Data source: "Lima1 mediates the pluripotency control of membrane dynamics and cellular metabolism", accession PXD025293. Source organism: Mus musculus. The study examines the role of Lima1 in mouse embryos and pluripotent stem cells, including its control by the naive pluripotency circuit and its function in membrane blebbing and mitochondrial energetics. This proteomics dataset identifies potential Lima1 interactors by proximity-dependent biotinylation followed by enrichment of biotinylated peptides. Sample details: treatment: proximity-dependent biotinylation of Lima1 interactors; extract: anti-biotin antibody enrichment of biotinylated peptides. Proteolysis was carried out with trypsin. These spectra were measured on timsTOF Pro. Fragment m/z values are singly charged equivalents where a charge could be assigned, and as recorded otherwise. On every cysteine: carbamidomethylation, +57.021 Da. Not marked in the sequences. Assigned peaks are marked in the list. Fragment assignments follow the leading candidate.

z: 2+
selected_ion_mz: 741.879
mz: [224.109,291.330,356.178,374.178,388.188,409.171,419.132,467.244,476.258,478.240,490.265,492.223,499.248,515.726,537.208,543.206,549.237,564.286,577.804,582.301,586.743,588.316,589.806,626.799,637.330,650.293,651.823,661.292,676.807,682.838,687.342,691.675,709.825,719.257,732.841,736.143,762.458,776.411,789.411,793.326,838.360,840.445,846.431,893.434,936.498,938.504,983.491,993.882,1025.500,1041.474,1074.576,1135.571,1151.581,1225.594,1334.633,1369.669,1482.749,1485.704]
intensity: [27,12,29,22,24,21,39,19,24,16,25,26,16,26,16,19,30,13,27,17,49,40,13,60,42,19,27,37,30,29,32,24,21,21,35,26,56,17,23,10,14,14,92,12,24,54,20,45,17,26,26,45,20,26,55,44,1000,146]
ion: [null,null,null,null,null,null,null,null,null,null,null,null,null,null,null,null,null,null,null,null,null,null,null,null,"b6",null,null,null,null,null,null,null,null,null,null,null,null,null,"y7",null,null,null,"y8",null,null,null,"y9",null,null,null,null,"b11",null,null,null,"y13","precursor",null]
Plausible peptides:
  ITDGLHGLQEASNK | 0.90
Monoisotopic mass: 1481.7474 Da; Bond coverage: 5 of 13; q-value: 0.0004; Observed mass: 1481.743 Da; Order not shown by the fragments: T2-L5, L8-A11, S12-K14